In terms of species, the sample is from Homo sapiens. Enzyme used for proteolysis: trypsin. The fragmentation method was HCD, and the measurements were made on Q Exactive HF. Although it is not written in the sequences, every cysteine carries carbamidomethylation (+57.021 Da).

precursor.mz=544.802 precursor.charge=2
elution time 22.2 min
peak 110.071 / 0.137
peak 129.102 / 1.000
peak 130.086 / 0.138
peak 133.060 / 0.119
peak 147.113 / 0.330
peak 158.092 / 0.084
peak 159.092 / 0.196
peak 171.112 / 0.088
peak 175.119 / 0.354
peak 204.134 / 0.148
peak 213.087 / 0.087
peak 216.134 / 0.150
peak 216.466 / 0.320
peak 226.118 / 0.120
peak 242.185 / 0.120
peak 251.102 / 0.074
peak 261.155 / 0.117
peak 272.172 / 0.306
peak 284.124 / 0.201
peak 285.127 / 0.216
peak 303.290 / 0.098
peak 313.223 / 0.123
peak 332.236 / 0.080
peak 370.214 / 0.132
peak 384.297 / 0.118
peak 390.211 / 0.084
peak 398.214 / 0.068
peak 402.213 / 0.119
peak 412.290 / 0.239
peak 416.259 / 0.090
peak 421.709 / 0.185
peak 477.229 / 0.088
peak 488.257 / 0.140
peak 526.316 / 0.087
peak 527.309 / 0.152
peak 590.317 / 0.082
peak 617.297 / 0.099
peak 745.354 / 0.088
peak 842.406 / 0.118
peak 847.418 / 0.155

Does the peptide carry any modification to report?
No.

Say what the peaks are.
147.113	y1
261.155	y2
477.229	y4
590.317	y5
847.418	y7
488.257	y8++
242.185	b2
129.102	y1-H2O
130.086	y1-NH3

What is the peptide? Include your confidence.
IKEQISENK, 99%

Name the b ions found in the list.
b2.

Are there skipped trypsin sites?
The number of missed sites is 1: after K2.